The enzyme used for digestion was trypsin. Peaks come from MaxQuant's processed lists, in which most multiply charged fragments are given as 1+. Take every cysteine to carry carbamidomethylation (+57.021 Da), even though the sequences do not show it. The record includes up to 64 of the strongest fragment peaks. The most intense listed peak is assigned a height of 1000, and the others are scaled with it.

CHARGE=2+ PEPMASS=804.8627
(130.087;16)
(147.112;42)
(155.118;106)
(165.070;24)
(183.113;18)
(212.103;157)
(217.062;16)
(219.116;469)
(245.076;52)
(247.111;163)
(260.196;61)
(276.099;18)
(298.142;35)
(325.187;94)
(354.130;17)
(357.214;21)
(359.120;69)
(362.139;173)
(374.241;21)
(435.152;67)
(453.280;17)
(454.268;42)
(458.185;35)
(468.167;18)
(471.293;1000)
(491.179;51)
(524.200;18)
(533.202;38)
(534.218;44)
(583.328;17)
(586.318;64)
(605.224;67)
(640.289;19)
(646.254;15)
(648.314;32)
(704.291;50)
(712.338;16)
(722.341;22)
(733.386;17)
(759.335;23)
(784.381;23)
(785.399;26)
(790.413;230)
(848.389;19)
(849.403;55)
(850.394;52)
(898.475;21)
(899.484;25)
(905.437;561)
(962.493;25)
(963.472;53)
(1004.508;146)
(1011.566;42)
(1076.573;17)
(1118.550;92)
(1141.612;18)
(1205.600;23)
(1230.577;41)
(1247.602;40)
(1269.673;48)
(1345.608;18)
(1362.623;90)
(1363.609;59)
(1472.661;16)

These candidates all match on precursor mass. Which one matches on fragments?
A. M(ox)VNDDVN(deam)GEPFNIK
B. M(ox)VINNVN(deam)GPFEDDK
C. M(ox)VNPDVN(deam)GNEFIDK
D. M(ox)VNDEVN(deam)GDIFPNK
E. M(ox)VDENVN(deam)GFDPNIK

Answer: E, M(ox)VDENVN(deam)GFDPNIK. For the b and y ions, the match counts are 5 for A, 3 for B, 3 for C, 9 for D and 17 for E.

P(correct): 99%
Peak identities: y4 = 471.293, y8 = 905.437, a2 = 219.116, y7 = 790.413, b3 = 362.139, b2 = 247.111, internal PN = 212.103, y9 = 1004.508, internal PNI = 325.187, y10 = 1118.550, y12 = 1362.623, internal DEN = 359.120, internal N(deam)GFD = 435.152, b5 = 605.224, y5 = 586.318, y2 = 260.196, internal DE = 245.076, b4 = 491.179, b6 = 704.291, y4-NH3 = 454.268, y1 = 147.112, y11-NH3 = 1230.577, y11 = 1247.602, internal VDEN = 458.185, b3-CH4SO = 298.142, y13-H2O++ = 722.341, y3 = 374.241, y3-NH3 = 357.214, b2-CH4SO = 183.113, y12-NH3 = 1345.608, y6 = 733.386, y4-H2O = 453.280, y1-NH3 = 130.087